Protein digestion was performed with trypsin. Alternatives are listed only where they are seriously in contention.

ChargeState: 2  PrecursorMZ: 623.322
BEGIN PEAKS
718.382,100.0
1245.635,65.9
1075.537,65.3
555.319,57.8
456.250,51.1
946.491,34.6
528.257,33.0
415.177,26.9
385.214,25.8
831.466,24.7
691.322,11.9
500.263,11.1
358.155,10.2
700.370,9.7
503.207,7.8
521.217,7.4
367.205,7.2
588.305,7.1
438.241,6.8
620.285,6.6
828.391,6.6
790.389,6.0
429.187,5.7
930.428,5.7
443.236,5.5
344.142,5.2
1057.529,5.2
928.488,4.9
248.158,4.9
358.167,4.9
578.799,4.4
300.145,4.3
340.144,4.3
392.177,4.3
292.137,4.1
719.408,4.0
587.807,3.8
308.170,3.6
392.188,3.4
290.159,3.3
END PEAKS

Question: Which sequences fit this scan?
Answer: {"AVEDLYVAHTK": "secure, 99%"}

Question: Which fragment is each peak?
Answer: y(2) = 248.158, y(3) = 385.214, y(4) = 456.250, y(5) = 555.319, y(6) = 718.382, y(7) = 831.466, y(8) = 946.491, y(9) = 1075.537, y(10) 2+ = 587.807, b(4) = 415.177, b(5) = 528.257, b(6) = 691.322, b(7) = 790.389, y(3)-H2O = 367.205, y(4)-H2O = 438.241, y(6)-H2O = 700.370, y(8)-H2O = 928.488, y(9)-H2O = 1057.529, y(10)-H2O 2+ = 578.799, a(5) = 500.263, prec = 1245.635, VAH internal = 308.170, EDL-H2O internal = 340.144, VED internal = 344.142, EDL internal = 358.155, DLY internal = 392.177, EDLY internal = 521.217

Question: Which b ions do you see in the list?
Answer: b4, b5, b6 and b7.

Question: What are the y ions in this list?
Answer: y2, y3, y4, y5, y6, y7, y8, y9 and y10.